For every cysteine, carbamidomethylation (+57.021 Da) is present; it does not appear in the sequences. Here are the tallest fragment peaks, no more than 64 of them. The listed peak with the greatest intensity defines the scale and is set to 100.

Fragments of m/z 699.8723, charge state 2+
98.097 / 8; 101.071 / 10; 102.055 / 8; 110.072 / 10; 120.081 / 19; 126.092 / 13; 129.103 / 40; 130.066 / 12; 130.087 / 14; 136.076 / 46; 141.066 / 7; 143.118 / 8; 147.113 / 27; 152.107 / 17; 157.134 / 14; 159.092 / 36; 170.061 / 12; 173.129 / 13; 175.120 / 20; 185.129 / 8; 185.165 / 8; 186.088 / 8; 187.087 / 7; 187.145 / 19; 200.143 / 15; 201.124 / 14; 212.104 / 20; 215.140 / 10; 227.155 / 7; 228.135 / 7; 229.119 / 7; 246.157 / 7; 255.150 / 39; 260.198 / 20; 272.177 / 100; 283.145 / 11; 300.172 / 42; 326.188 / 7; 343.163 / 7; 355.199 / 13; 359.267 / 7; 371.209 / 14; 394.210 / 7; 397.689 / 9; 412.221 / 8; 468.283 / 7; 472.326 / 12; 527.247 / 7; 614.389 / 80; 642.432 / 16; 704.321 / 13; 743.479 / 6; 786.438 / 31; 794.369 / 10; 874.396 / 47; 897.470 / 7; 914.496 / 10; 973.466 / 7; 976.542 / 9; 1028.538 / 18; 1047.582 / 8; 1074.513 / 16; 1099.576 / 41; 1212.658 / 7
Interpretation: WLANQGDPSAVIK (prob. 99%)
Modified residues: none
Explained intensity: 50%
Backbone bonds with an ion: 9 of 12
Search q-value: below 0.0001
Measured neutral mass: 1397.730 Da
Stretches of unproven order: G6-D7, P8-A10
Peak labels: 272.177 a2; 614.389 y6; 300.172 b2; 1099.576 y11; 129.103 y1-18; 159.092 immonium W; 786.438 y8; 147.113 y1; 260.198 y2; 1028.538 y10; 157.134 LA-28 internal; 371.209 b3; 130.087 y1-17; 355.199 PSAV internal; 101.071 immonium Q; 914.496 y9; 185.129 LA internal; 186.088 AN internal; 897.470 y9-17; 468.283 PSAVI internal; 359.267 y3; 1212.658 y12

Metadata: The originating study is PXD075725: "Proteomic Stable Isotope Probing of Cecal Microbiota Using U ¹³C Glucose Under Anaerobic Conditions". Experimental condition: organism: mouse cecal microbiota; treatment: 100% U-13C glucose labelling; medium: deoxygenated M9 medium with 0.3 g/L sodium thioglycolate; setting: anaerobic incubation. Digestion protease: trypsin. Instrument = Orbitrap Fusion Lumos; fragmentation = HCD.